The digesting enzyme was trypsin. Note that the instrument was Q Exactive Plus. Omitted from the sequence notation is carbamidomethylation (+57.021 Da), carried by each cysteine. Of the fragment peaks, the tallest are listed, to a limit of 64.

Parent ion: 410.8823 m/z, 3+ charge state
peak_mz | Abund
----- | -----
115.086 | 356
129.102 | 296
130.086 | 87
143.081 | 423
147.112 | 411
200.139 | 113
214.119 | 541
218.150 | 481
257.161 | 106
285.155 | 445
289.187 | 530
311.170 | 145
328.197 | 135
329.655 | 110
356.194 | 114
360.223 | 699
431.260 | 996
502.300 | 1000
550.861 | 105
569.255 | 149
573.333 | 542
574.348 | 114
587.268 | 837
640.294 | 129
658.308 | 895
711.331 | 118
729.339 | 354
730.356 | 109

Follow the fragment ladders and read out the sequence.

With m/z 410.8823 and charge 3+, the precursor has a neutral mass of 1229.625 Da.

y series, C-terminal residue first, counted from water plus a proton (19.018):
y1 147.112: +128.094 = K
y2 218.150: +71.038 = A
y3 289.187: +71.037 = A
y4 360.223: +71.036 = A
y5 431.260: +71.037 = A
y6 502.300: +71.040 = A
y7 573.333: +71.033 = A
From the last y ion to the intact peptide (MH+): 657.30 = a gap that this step does not resolve

b series (read from the N-terminus; start 1.007, a proton):
b2 200.139: +199.132 = a gap that fits A + K (order open)
b? 587.268: +387.129 = a gap that this step does not resolve
b? 658.308: +71.040 = A
b? 729.339: +71.031 = A

Putting the steps together: (199.132 Da)(387.129 Da)AAAAAAAK. This is not a full sequence.

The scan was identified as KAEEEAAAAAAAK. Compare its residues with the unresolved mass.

199.132 Da is KA, whose residues add up to 199.132.
387.129 Da is EEE, whose residues add up to 387.128.
Whole peptide: calculated 1229.625 Da, measured 1229.625.

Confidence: secure, 99%
Interpreted peaks: 147.112 [y1]; 218.150 [y2]; 289.187 [y3]; 360.223 [y4]; 431.260 [y5]; 502.300 [y6]; 573.333 [y7]; 200.139 [b2]; 587.268 [b5]; 658.308 [b6]; 329.655 [b6++]; 729.339 [b7]; 129.102 [y1-H2O]; 130.086 [y1-NH3]; 311.170 [b3-H2O]; 569.255 [b5-H2O]; 640.294 [b6-H2O]; 711.331 [b7-H2O]; 115.086 [int. AA-CO]; 143.081 [int. AA]; 214.119 [int. AAA]; 285.155 [int. AAAA]